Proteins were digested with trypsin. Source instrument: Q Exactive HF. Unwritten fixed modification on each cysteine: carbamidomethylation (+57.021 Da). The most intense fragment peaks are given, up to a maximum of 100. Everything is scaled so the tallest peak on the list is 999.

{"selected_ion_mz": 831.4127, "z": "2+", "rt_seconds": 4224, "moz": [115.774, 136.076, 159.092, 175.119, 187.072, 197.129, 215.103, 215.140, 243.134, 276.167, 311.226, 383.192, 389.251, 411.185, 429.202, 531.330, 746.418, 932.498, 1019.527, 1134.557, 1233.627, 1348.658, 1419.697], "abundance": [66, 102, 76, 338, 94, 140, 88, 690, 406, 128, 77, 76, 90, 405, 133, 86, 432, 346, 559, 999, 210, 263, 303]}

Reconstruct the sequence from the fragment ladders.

The precursor appears at m/z 831.4127 with charge 2+; its neutral mass is 1660.811 Da.

Reading the y ions from the C-terminus, with water plus a proton (19.018) as the start:
y1 175.119: +156.101 = R
y2 276.167: +101.048 = T
y3 389.251: +113.084 = L/I
y5 531.330: +142.079 = possibly A + A
y7 746.418: +215.088 = possibly N + T, or Q + S
y8 932.498: +186.080 = W
y9 1019.527: +87.029 = S
y10 1134.557: +115.030 = D
y11 1233.627: +99.070 = V
y12 1348.658: +115.031 = D
y13 1419.697: +71.039 = A
From the last y ion to the intact peptide (MH+): 242.12 = possibly E + L/I, or K + N, or N + Q

Take a proton (1.007) as the start and read the b series from the N-terminus:
b2 243.134: +242.127 = possibly E + L/I, or K + N
b ion 429.202: +186.068 = possibly W, or A + D, or E + G

Together the steps give [242.127]ADVDSW[215.088][142.079]LTR, with each open stretch written as its mass. L stands for leucine or isoleucine, which have the same mass.

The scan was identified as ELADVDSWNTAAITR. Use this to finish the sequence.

242.127 Da is EL, whose residues add up to 242.127.
215.088 Da is NT, whose residues add up to 215.091.
142.079 Da is AA, whose residues add up to 142.074.
The peptide's calculated mass is 1660.806 Da.

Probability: 99%
Annotation:
175.12,y1 +R
276.17,y2 +T
389.25,y3 +I
531.33,y5 +AA
746.42,y7 +NT
932.50,y8 +W
1019.53,y9 +S
1134.56,y10 +D
1233.63,y11 +V
1348.66,y12 +D
1419.70,y13 +A
243.13,b2 +EL
429.20,b4 +AD
411.19,b4-H2O
215.14,a2
187.07,internal AD
215.10,internal DV
159.09,imm W